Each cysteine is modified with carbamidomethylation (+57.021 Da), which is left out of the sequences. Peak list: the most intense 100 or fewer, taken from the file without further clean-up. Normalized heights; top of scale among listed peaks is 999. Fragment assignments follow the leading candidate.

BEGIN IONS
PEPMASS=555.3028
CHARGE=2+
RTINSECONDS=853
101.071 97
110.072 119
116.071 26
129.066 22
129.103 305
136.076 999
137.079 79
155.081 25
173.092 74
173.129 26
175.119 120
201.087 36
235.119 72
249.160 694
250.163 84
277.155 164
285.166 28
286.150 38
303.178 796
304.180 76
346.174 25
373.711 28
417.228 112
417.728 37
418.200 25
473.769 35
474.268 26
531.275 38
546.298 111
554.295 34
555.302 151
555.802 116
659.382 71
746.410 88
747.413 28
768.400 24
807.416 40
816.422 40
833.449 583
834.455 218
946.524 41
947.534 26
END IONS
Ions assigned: 101.071 [imm Q]; 136.076 [imm Y]; 137.079 [imm Y 13C]; 175.119 [y1]; 249.160 [a2]; 250.163 [a2 13C]; 277.155 [b2]; 285.166 [y2-H2O]; 286.150 [y2-NH3]; 303.178 [y2]; 304.180 [y2 13C]; 346.174 [b3-H2O]; 373.711 [y6++]; 417.228 [y7++]; 417.728 [y7++ 13C]; 418.200 [y3]; 473.769 [y8++]; 474.268 [y8++ 13C]; 546.298 [y4]; 555.302 [parent++]; 555.802 [parent++ 13C]; 659.382 [y5]; 746.410 [y6]; 747.413 [y6 13C]; 807.416 [b7]; 816.422 [y7-NH3]; 833.449 [y7]; 834.455 [y7 13C]; 946.524 [y8]; 947.534 [y8 13C]
Peptide matches:
1) YLSSLKDQR, probability 99%
PTMs: none | Theoretical neutral mass: 1108.5877 Da | Precursor mass error: +3.0 ppm | Cleavages seen: 8 of 8 | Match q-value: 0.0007 | Observed mass: 1108.591 Da

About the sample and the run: For digestion, trypsin was used. Instrument: Q Exactive; fragmentation: HCD.